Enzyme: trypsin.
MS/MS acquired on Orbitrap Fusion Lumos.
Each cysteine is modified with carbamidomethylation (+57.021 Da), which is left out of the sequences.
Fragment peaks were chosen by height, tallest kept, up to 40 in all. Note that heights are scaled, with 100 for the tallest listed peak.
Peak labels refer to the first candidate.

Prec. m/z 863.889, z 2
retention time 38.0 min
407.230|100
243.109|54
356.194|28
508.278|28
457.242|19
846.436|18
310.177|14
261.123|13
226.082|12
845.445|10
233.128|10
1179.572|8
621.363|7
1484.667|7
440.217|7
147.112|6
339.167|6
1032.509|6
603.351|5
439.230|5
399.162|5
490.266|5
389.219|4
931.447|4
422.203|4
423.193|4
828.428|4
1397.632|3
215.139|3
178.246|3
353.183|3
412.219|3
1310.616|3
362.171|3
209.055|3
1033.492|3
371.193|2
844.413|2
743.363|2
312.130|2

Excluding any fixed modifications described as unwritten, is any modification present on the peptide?
The answer is no.

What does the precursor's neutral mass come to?
1725.763 Da = 2 × (m/z − 1.00728).

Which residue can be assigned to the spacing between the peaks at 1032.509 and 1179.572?
Difference 147.063, in line with phenylalanine (F) (residue mass 147.068).

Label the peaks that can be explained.
y1 +K (147.112), y7 (743.363), y8 +T (844.413), y9 +S (931.447), y10 +T (1032.509), y11 +F (1179.572), y12 +M (1310.616), y13 +S (1397.632), y14 +S (1484.667), b2 +NQ (243.109), b2-NH3 (226.082), b3-H2O (312.130), b4-H2O (399.162)

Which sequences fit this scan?
#1 NQSSMFTSTTSSHSPK: 99%

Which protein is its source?
Uncharacterized protein (g.38313, A0A1B6FRR8, Cuerna arida), residues 98 to 113; it is shared, with other genes numbering 2.

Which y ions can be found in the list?
y1, y7, y8, y9, y10, y11, y12, y13 and y14.

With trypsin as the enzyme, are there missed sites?
No missed sites.

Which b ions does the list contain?
b2.